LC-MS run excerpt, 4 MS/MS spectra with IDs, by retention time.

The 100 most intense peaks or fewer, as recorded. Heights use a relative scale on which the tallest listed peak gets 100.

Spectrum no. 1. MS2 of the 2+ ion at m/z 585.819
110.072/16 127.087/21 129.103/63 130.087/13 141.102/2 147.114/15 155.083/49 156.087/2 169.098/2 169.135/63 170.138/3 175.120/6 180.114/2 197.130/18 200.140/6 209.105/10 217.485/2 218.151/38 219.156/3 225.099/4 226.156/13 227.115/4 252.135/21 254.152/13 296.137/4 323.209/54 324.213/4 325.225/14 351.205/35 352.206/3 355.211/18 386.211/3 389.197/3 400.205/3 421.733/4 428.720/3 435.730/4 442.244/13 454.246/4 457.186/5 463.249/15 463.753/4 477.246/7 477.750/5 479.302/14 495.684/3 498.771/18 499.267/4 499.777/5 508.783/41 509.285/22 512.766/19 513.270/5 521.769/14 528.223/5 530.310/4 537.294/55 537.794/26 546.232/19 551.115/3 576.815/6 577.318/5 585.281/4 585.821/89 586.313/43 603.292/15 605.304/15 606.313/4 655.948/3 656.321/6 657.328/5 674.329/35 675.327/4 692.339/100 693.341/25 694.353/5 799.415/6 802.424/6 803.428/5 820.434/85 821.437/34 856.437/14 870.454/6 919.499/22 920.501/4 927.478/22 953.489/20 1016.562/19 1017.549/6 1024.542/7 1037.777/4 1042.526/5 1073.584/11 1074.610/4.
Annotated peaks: 147.114 (y1 +K), 218.151 (y2 +A), 355.211 (y3 +H), 442.244 (y4 +S), 605.304 (y5 +Y), 692.339 (y6 +S), 820.434 (y7 +K), 919.499 (y8 +V), 1016.562 (y9 +P), 508.783 (y9++), 1073.584 (y10 +G), 537.294 (y10++), 155.083 (b2 +PG), 252.135 (b3 +P), 351.205 (b4 +V), 479.302 (b5 +K), 953.489 (b9), 477.246 (b9++), 512.766 (b10++ +A), 129.103 (y1-H2O), 130.087 (y1-NH3), 200.140 (y2-H2O), 674.329 (y6-H2O), 802.424 (y7-H2O), 400.205 (b8-NH3++), 127.087 (a2), 323.209 (a4), 576.815 (parent-H2O++), 585.821 (parent++), 169.135 (internal-PV-CO), 197.130 (internal-PV), 209.105 (internal-HA), 225.099 (internal-SH), 254.152 (internal-GPV), 296.137 (internal-SHA), 325.225 (internal-PVK), 110.072 (Imm-H), 156.087 (b2 isotope), 170.138 (internal-PV-CO isotope), 219.156 (y2 isotope), 324.213 (a4 isotope), 352.206 (b4 isotope), 477.750 (b9++ isotope), 509.285 (y9++ isotope), 513.270 (b10++ isotope), 537.794 (y10++ isotope), 577.318 (parent-H2O++ isotope), 606.313 (y5 isotope), 675.327 (y6-H2O isotope), 693.341 (y6 isotope), 803.428 (y7-H2O isotope), 821.437 (y7 isotope), 920.501 (y8 isotope)
Peptide: PGPVKSYSHAK
Confidence in the match: near certain
Cleavages seen: 10 of 10

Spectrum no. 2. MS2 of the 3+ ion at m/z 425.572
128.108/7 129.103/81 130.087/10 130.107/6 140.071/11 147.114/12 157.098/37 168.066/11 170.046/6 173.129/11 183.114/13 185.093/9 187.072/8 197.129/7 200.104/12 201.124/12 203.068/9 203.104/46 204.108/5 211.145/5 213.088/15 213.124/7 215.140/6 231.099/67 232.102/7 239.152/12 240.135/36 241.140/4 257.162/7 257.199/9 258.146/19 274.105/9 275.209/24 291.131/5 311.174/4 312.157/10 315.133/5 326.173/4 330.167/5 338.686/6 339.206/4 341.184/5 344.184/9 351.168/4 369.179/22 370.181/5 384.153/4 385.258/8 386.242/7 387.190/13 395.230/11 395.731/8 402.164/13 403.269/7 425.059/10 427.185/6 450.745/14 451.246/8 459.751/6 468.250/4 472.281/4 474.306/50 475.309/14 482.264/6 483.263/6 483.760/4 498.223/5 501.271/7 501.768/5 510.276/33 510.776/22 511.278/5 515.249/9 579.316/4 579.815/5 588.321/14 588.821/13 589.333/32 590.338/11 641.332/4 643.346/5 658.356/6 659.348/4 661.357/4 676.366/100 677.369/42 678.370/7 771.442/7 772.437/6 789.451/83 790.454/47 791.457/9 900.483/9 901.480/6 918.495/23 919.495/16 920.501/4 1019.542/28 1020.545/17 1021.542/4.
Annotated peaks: 147.114 (y1 +K), 275.209 (y2 +K), 403.269 (y3 +Q), 474.306 (y4 +A), 589.333 (y5 +D), 676.366 (y6 +S), 338.686 (y6++), 789.451 (y7 +L), 395.230 (y7++), 918.495 (y8 +E), 459.751 (y8++), 1019.542 (y9 +T), 510.276 (y9++), 588.321 (y11++ +GV), 157.098 (b2 +VG), 130.087 (y1-NH3), 257.199 (y2-H2O), 385.258 (y3-H2O), 386.242 (y3-NH3), 658.356 (y6-H2O), 771.442 (y7-H2O), 900.483 (y8-H2O), 450.745 (y8-H2O++), 501.271 (y9-H2O++), 579.316 (y11-H2O++), 339.206 (b4-H2O), 468.250 (b5-H2O), 129.103 (a2), 173.129 (internal-VT-CO), 183.114 (internal-VT-H2O), 187.072 (internal-DA), 200.104 (internal-AQ), 201.124 (internal-VT), 203.068 (internal-SD), 203.104 (internal-TE-CO), 213.088 (internal-TE-H2O), 231.099 (internal-TE), 240.135 (internal-GVT-H2O), 257.162 (internal-QK), 258.146 (internal-GVT), 274.105 (internal-SDA), 312.157 (internal-VTE-H2O), 315.133 (internal-DAQ), 326.173 (internal-TEL-H2O), 330.167 (internal-VTE), 344.184 (internal-TEL), 387.190 (internal-GVTE), 402.164 (internal-SDAQ), 130.107 (a2 isotope), 204.108 (internal-TE-CO isotope), 232.102 (internal-TE isotope), 241.140 (internal-GVT-H2O isotope), 395.731 (y7++ isotope), 451.246 (y8-H2O++ isotope), 475.309 (y4 isotope), 501.768 (y9-H2O++ isotope), 510.776 (y9++ isotope), 511.278 (y9++ 2nd isotope), 579.815 (y11-H2O++ isotope), 588.821 (y11++ isotope), 590.338 (y5 isotope), 677.369 (y6 isotope), 678.370 (y6 2nd isotope), 790.454 (y7 isotope), 791.457 (y7 2nd isotope), 901.480 (y8-H2O isotope), 919.495 (y8 isotope), 920.501 (y8 2nd isotope), 1020.545 (y9 isotope), 1021.542 (y9 2nd isotope)
Peptide: VGVTELSDAQKK
Confidence in the match: near certain
Cleavages seen: 11 of 11

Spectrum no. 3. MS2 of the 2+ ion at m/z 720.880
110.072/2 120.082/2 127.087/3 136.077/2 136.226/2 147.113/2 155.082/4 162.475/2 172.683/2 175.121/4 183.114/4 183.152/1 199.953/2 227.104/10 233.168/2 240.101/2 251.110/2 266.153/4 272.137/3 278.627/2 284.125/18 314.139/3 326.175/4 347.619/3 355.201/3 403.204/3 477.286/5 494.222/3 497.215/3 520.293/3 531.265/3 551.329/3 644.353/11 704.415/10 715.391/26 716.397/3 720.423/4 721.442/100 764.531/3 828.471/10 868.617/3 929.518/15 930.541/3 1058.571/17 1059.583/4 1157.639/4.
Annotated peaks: 175.121 (y1 +R), 403.204 (y3 +NN), 531.265 (y4 +Q), 644.353 (y5 +L), 715.391 (y6 +A), 828.471 (y7 +I), 929.518 (y8 +T), 1058.571 (y9 +E), 1157.639 (y10 +V), 155.082 (b2 +GP), 284.125 (b3 +E), 272.137 (y2-NH3), 494.222 (b5-H2O), 127.087 (a2), 227.104 (internal-PE), 326.175 (internal-PEV), 716.397 (y6 isotope), 1059.583 (y9 isotope)
Peptide: GPEVETIALQNNR
Confidence in the match: near certain
Cleavages seen: 10 of 12

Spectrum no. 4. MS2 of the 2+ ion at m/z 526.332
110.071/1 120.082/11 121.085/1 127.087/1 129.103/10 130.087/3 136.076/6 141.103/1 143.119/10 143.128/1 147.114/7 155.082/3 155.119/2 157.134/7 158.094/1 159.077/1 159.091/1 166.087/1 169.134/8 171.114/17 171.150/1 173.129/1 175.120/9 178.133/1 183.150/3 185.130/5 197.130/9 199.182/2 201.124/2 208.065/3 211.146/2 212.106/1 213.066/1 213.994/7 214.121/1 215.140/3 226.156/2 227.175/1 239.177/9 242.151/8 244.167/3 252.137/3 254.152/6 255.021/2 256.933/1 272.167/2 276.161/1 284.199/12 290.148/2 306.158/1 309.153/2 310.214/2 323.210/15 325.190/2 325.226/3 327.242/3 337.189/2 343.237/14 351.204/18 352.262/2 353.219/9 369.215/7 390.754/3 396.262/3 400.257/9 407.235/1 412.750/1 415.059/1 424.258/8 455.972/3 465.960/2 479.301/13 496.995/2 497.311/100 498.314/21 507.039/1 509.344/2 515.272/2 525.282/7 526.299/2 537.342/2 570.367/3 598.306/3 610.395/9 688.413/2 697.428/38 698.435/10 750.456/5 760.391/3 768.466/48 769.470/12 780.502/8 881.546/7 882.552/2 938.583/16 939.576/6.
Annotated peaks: 147.114 (y1 +K), 343.237 (y3 +PV), 400.257 (y4 +G), 497.311 (y5 +P), 610.395 (y6 +L), 697.428 (y7 +S), 768.466 (y8 +A), 881.546 (y9 +L), 171.114 (b2 +LG), 284.199 (b3 +L), 129.103 (y1-H2O), 130.087 (y1-NH3), 325.226 (y3-H2O), 750.456 (y8-H2O), 424.258 (b5-H2O), 537.342 (b6-H2O), 143.119 (a2), 127.087 (internal-PG-CO), 155.082 (internal-PG), 157.134 (internal-LA-CO), 159.077 (internal-AS), 169.134 (internal-PV-CO), 173.129 (internal-SL-CO), 183.150 (internal-LP-CO), 185.130 (internal-LA), 197.130 (internal-PV), 201.124 (internal-SL), 211.146 (internal-LP), 242.151 (internal-GLA), 252.137 (internal-PGP), 254.152 (internal-GPV), 351.204 (internal-PGPV), 369.215 (internal-ASLP), 498.314 (y5 isotope), 698.435 (y7 isotope), 769.470 (y8 isotope), 882.552 (y9 isotope)
Peptide: LGLASLPGPVK
Confidence in the match: near certain
Cleavages seen: 8 of 10

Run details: The sample is from Homo sapiens. The fragments were produced by HCD.